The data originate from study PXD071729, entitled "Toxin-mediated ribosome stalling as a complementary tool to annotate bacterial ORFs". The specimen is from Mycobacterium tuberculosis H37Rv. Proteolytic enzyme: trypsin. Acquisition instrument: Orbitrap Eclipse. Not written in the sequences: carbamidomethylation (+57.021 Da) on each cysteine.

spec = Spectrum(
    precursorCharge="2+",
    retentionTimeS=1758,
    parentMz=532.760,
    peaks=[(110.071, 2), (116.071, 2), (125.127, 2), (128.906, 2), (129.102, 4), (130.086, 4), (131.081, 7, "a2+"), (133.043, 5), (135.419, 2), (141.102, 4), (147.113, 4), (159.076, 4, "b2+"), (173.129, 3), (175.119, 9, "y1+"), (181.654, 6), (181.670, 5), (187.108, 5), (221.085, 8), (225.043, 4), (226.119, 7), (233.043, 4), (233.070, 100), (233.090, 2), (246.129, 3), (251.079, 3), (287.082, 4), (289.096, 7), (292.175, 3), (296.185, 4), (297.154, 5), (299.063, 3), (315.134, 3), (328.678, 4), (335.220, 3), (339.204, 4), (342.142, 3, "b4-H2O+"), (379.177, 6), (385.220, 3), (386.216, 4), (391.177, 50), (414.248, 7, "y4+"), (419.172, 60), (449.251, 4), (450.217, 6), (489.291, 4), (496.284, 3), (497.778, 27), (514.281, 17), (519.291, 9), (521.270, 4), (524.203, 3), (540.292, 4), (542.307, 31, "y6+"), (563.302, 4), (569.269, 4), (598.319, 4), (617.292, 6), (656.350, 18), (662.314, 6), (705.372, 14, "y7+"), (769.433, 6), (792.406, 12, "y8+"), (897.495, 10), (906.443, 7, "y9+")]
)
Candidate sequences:
1) SANSYGAAAPR (almost certain)
Intensity explained: 16%
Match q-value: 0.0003
Taxon: Mycobacterium tuberculosis
Measured neutral mass: 1063.505 Da
Probable second peptide in the scan: APGAIHGTSVR (2+, m/z 533.29): b3+ 226.119; y5+ 519.291; y6+ 656.350; y7+ 769.433; y9+ 897.495